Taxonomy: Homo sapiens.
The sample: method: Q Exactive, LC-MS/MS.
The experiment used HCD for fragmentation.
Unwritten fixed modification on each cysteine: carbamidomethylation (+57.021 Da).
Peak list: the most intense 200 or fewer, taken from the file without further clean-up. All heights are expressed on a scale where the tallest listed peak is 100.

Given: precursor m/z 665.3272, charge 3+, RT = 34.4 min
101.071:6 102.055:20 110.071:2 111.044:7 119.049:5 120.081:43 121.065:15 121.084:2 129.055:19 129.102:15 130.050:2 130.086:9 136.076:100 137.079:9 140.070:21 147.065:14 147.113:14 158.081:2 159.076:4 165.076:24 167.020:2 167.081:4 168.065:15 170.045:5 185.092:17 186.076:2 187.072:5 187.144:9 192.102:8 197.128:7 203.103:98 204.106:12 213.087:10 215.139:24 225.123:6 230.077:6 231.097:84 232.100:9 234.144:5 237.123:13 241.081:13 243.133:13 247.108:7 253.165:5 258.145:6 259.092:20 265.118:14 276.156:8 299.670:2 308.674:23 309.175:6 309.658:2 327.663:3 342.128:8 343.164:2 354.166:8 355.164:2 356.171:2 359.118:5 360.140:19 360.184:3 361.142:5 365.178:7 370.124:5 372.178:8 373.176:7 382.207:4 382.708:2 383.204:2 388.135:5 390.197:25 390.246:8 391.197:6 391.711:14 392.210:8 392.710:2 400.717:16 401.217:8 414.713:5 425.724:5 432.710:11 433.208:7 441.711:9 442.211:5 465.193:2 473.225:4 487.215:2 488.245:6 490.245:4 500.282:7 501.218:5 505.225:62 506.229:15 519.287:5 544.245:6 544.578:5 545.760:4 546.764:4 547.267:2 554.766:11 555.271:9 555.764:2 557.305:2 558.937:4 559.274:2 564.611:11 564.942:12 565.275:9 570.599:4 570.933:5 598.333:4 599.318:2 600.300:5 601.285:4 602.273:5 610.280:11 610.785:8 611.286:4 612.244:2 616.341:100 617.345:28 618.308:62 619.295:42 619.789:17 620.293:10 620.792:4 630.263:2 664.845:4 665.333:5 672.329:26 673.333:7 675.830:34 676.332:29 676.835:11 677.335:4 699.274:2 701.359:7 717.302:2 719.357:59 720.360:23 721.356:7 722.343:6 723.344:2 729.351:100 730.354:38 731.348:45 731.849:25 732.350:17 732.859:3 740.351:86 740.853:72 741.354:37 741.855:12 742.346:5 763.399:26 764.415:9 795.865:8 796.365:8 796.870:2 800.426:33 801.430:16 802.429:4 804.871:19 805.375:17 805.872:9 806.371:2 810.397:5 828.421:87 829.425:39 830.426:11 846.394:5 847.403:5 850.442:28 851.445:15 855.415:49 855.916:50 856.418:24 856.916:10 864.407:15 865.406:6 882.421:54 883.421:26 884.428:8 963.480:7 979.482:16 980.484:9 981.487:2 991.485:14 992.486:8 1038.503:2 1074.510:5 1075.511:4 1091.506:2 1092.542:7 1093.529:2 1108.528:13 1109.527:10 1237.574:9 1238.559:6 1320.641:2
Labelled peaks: y1+ at 147.113 | y2+ at 234.144 | y3+ at 390.246 | y4+ at 519.287 | y5+ at 616.341 | y5++ at 308.674 | y6++ at 382.207 | y7+ at 850.442 | y7++ at 425.724 | y8+ at 979.482 | y8++ at 490.245 | y9+ at 1108.528 | y9++ at 554.766 | y10+ at 1237.574 | y11++ at 675.830 | y12++ at 740.351 | y13++ at 804.871 | y14+++ at 570.599 | y1-H2O+ at 129.102 | y1-NH3+ at 130.086 | y5-H2O+ at 598.333 | y5-NH3+ at 599.318 | y5-H2O++ at 299.670 | y9-NH3+ at 1091.506 | y9-H2O++ at 545.760 | y10-H2O++ at 610.280 | y12-H2O++ at 731.348 | y13-H2O++ at 795.865 | y13-NH3++ at 796.365 | y14-H2O++ at 846.394 | b12-H2O++ at 729.351 | parent+++ at 665.333 | internal TEE-H2O at 342.128 | internal EEL-H2O at 354.166 | internal TEE at 360.140 | internal EEE-H2O at 370.124 | internal EEL at 372.178 | internal PER at 383.204 | internal EEE at 388.135 | internal TEEL at 473.225 | internal EELE at 501.218 | immonium E at 102.055 | immonium F at 120.081 | immonium F 13C at 121.084 | y5++ 13C at 309.175 | internal TEE 13C at 361.142 | y6++ 13C at 382.708 | y9++ 13C at 555.271 | y14+++ 13C at 570.933 | y10-H2O++ 13C at 610.785 | y10-H2O++ 13C2 at 611.286 | y5+ 13C at 617.345 | y11++ 13C at 676.332 | y11++ 13C2 at 676.835 | y11++ 13C3 at 677.335 | y12-H2O++ 13C at 731.849 | y12-H2O++ 13C2 at 732.350 | y12++ 13C at 740.853 | y12++ 13C2 at 741.354 | y12++ 13C3 at 741.855 | y13-NH3++ 13C at 796.870 | y13++ 13C at 805.375 | y13++ 13C2 at 805.872 | y13++ 13C3 at 806.371 | y7+ 13C at 851.445 | y8+ 13C at 980.484 | y8+ 13C2 at 981.487 | y9+ 13C at 1109.527
Proposed sequence: RKTEELEEESFPERSK
Assignment confidence: 90%
Monoisotopic mass: 1992.9752 Da
Intensity explained: 37%
Bonds covered: 14 of 15
Source protein: Thyroid hormone receptor-associated protein 3 (THRAP3, Q9Y2W1)
Taxon: Homo sapiens
Order taken from the database: R1-K2